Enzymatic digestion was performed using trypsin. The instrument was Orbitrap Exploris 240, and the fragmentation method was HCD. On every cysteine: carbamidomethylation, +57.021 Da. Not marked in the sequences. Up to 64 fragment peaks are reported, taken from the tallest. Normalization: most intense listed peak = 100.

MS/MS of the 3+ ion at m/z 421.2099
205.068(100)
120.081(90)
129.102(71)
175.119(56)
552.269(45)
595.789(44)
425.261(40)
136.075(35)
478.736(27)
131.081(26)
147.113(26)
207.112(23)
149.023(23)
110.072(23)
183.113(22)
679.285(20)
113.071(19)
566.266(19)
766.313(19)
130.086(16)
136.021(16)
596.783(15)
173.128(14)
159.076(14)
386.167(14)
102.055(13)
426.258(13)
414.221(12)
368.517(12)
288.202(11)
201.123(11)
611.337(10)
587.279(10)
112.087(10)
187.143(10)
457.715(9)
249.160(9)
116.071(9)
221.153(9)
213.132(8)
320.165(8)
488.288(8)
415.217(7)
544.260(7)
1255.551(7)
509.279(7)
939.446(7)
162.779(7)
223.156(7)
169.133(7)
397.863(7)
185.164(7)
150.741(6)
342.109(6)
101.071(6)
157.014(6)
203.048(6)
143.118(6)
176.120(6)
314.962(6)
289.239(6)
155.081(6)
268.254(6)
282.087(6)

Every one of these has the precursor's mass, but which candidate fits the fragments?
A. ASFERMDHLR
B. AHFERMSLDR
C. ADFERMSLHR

Option A. b and y ions with a match: 10 for A, 3 for B and 5 for C.

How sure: near certain
Peak labels: 102.055 immonium E; 110.072 immonium H; 112.087 immonium R-NH3; 120.081 immonium F; 131.081 a2; 159.076 b2; 175.119 y1; 176.120 y1+i; 213.132 y3²⁺; 288.202 y2; 368.517 y8³⁺; 414.221 y6²⁺; 425.261 y3; 478.736 y7²⁺; 544.260 b9²⁺; 552.269 y8²⁺; 587.279 y9-NH3²⁺; 595.789 y9²⁺; 939.446 y7-NH3